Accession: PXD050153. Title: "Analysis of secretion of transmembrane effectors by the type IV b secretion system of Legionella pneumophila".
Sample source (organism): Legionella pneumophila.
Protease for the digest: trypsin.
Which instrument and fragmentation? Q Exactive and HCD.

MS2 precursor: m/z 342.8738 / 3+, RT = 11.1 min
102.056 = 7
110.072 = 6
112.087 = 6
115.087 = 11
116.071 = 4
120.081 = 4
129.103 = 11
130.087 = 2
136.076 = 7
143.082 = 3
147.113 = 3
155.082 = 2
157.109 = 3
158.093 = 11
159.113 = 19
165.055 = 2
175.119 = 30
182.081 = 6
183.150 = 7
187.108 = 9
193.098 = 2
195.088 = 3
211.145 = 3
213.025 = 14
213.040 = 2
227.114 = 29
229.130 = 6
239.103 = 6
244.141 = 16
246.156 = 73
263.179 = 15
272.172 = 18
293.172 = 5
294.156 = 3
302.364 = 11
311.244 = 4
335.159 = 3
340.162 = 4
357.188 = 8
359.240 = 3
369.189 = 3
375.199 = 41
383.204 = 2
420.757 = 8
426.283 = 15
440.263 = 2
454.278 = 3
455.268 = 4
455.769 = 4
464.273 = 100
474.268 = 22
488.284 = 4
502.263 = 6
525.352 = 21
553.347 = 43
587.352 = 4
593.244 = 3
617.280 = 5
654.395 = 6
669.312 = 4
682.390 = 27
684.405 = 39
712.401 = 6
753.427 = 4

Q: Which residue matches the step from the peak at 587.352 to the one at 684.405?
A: The gap amounts to 97.053; the matching residue is proline (P) at residue mass 97.053.

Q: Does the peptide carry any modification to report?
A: Yes. Reportable: deamidation on Q7.

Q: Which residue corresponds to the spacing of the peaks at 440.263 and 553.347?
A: Peak-to-peak difference 113.084; matches leucine or isoleucine (L/I), residue mass 113.084.

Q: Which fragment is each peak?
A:
175.119 → y1
246.156 → y2
375.199 → y3
474.268 → y4
587.352 → y5
684.405 → y6
420.757 → y7^2+
464.273 → y8^2+
187.108 → b2
440.263 → b4
553.347 → b5
157.109 → y1-H2O
158.093 → y1-NH3
229.130 → y2-NH3
357.188 → y3-H2O
455.268 → y8-H2O^2+
159.113 → a2
525.352 → a5
183.150 → int(PI-CO)
211.145 → int(PI)
244.141 → int(SR)
454.278 → int(SRPI)
112.087 → imm R-NH3
455.769 → y8-H2O^2+ 13C

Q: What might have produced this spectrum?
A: {"VSRPIVQ[+0.9840]AR": "99%"}

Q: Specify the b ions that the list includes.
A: b2, b4 and b5.

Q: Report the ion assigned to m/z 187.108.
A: The m/z 187.108 peak is b2, meaning the first 2 residues (VS), charge 1+.

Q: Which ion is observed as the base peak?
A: Ion y8^2+ is the peak at m/z 464.273: the last 8 residues (SRPIVQAR), charge 2+.

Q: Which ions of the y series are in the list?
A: y1, y2, y3, y4, y5, y6, y7 and y8.